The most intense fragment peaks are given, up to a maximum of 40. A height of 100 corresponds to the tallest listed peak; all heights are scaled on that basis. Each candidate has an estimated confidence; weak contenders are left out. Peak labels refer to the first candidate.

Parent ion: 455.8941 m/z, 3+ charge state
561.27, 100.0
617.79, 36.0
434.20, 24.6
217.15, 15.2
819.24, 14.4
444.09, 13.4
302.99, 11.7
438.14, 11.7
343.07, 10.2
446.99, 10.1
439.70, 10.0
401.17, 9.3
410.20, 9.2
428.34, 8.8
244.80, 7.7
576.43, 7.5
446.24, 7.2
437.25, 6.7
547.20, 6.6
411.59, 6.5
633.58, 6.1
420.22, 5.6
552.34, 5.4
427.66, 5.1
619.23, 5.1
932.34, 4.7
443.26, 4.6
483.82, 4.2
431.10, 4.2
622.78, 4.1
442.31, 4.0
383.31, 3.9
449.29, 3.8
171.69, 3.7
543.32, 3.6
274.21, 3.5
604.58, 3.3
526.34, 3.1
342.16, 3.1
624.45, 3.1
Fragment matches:
217.15,a2
274.21,y4(2+)
302.99,y2
342.16,b3-H2O
343.07,b3-NH3
401.17,b7-H2O(2+)
410.20,b7(2+)
434.20,y3
547.20,y4
561.27,y9(2+)
617.79,y10(2+)
819.24,b7
932.34,b8
Interpretation: MIDRESSLMQR
ID confidence: 99%
Also possible: none found
Mods: none; Error: +4.7 ppm; Explained intensity: 60%; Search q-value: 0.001; From protein: Nucleic acid-binding protein (C8U37_101108, A0A2T5IR17); Protein's organism: Trichococcus patagoniensis; Observed mass: 1364.660 Da

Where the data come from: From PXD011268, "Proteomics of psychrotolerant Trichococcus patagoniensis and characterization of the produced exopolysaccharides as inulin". The sample was obtained from Trichococcus patagoniensis. The sample: strain: DSM 18806T; material: cells; treatment: growth at 0 °C; extract: French press lysate, in-gel tryptic digest; fraction: gel slice c. Peptides were generated by digestion with trypsin. Data were collected with CID fragmentation on LTQ Orbitrap. Fragments were measured at unit resolution, so match them within 0.5 m/z.